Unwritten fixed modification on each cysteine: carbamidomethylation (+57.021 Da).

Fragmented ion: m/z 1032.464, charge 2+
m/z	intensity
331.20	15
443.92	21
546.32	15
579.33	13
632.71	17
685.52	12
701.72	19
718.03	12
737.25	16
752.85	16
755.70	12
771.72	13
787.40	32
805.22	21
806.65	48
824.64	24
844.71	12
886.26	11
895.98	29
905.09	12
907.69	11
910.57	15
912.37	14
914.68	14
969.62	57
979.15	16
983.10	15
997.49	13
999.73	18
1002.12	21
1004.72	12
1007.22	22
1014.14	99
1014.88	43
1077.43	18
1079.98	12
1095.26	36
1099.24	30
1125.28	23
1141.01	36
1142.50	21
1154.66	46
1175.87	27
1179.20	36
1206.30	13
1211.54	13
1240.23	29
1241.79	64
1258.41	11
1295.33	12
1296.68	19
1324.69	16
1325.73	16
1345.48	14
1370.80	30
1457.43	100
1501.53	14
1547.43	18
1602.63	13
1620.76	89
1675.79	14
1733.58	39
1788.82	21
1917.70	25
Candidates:
1. CLGLYSESGQYSSDQIEK (secure)
Mods: only the fixed ones | Elemental formula: C87H134N22O34S | Calculated mass: 2062.9154 Da | Matched intensity: 44% | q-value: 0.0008 | Stretches of unproven order: C1-L2, G9-Q10, S13-Q15
Marked peaks:
806.65 → y7
969.62 → y8
1154.66 → y10
1241.79 → y11
1370.80 → y12
1457.43 → y13
1620.76 → y14
1733.58 → y15
895.98 → y16++
331.20 → b3
910.57 → b8
1095.26 → b10
1258.41 → b11
1345.48 → b12
1675.79 → b15
1788.82 → b16
1917.70 → b17
805.22 → b7-H2O
1077.43 → b10-H2O
579.33 → a5

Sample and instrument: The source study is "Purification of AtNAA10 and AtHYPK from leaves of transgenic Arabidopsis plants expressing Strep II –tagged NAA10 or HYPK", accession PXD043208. Species of origin: Arabidopsis thaliana. Experimental condition: material: leaf; time: 6 weeks after germination; medium: soil, short-day; extract: Strep-Tactin XT affinity pull-down eluate. The proteins had been digested by trypsin. The mass spectrometer used was Q Exactive HF, with CID as the fragmentation method. Fragment tolerance: 0.5 m/z.